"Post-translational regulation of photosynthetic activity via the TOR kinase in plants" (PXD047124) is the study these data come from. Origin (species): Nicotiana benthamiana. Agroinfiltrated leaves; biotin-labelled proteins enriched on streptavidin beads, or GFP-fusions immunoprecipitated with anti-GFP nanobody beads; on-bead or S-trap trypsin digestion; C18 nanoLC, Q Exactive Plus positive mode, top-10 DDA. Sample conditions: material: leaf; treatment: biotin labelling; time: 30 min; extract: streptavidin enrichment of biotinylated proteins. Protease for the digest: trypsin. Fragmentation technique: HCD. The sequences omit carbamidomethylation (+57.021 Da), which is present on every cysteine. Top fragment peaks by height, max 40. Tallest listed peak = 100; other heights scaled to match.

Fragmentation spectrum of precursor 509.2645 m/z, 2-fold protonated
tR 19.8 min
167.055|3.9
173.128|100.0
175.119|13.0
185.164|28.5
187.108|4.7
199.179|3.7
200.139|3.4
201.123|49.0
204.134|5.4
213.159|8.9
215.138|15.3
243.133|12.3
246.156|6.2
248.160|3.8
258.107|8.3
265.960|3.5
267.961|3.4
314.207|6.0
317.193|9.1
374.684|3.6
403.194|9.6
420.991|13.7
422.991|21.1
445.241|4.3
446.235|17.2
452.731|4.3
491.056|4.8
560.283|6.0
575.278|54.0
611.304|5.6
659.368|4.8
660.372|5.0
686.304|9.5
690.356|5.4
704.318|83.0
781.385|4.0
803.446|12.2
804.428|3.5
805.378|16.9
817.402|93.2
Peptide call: SLLEEEAAR (99%)
Modified residues: none; Error: +0.6 ppm; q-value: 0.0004; Observed mass: 1016.514 Da
Annotated peaks: 175.12 -> y1, 246.16 -> y2, 317.19 -> y3, 446.24 -> y4, 575.28 -> y5, 704.32 -> y6, 817.40 -> y7, 201.12 -> b2, 314.21 -> b3, 686.30 -> y6-H2O, 173.13 -> a2, 215.14 -> internal-LE-CO, 243.13 -> internal-LE